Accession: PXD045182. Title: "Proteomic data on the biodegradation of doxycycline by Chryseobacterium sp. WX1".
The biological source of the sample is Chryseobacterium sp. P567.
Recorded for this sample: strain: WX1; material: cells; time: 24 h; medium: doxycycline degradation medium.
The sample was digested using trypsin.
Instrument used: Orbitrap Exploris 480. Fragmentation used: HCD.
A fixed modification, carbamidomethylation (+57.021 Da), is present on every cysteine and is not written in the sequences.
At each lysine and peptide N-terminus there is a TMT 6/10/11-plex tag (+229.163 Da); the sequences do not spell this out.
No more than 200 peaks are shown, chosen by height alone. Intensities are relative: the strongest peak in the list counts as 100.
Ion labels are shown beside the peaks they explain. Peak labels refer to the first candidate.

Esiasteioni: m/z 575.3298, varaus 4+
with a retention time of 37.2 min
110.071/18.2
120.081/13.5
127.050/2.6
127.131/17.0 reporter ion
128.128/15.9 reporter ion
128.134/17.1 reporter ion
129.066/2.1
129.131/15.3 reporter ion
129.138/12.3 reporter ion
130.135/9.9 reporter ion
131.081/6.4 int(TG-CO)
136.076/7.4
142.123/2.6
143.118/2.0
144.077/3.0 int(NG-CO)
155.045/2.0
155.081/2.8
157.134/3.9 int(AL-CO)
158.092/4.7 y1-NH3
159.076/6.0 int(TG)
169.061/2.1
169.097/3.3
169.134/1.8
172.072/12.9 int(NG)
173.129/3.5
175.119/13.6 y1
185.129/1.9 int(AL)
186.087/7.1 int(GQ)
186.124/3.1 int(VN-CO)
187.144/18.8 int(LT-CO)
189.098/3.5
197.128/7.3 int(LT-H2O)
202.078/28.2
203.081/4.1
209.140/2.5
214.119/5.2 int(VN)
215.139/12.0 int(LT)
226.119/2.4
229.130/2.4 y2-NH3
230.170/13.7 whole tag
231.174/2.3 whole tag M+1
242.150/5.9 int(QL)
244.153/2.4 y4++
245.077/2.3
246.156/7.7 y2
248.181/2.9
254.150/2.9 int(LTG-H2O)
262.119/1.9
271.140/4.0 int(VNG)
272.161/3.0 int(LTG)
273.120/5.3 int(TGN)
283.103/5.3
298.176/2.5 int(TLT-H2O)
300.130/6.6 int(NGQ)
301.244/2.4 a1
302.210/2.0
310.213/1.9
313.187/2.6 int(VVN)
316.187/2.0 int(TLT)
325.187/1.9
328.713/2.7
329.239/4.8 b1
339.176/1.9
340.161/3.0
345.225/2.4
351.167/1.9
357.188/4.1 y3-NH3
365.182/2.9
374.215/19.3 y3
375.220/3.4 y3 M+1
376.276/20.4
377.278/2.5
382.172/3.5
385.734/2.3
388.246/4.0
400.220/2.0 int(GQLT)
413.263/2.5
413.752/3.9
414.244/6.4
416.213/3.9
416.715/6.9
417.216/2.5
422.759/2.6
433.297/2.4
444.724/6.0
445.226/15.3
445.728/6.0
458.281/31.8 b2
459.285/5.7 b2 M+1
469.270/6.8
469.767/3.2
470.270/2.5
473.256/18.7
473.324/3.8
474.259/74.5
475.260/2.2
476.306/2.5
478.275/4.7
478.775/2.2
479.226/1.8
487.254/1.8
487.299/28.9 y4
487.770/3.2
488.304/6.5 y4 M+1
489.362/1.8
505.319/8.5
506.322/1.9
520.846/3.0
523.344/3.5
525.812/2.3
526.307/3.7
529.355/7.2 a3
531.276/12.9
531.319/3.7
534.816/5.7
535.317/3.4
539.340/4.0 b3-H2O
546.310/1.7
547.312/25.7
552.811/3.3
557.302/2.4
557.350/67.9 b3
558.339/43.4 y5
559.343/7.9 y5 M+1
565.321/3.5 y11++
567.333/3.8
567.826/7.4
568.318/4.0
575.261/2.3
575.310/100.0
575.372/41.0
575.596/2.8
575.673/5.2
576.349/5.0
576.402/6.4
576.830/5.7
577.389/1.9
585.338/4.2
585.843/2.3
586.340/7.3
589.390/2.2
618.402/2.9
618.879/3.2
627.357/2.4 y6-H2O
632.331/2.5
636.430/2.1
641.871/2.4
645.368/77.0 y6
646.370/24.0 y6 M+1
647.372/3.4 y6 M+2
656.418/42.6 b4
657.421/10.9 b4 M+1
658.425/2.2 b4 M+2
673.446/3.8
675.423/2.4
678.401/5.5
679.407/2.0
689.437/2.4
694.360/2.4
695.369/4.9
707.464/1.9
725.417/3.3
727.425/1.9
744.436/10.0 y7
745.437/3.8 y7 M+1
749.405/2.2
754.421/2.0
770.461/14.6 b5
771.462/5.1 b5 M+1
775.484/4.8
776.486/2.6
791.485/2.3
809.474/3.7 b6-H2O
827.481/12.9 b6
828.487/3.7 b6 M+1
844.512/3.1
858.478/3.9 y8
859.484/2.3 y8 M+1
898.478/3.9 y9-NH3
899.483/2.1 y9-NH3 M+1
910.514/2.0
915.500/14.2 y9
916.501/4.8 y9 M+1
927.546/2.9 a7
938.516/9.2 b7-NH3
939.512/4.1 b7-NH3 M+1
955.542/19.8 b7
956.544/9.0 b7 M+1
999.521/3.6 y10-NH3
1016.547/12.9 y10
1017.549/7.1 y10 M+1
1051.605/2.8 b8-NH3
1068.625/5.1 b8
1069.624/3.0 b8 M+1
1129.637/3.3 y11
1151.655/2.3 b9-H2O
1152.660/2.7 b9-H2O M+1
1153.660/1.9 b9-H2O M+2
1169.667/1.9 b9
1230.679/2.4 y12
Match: VEVVNGQLTLTGNVSALQAR
Conf.: high, 99%
Modified residues: only the fixed ones
Error: -0.2 ppm
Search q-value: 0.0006
Measured neutral mass: 2297.290 Da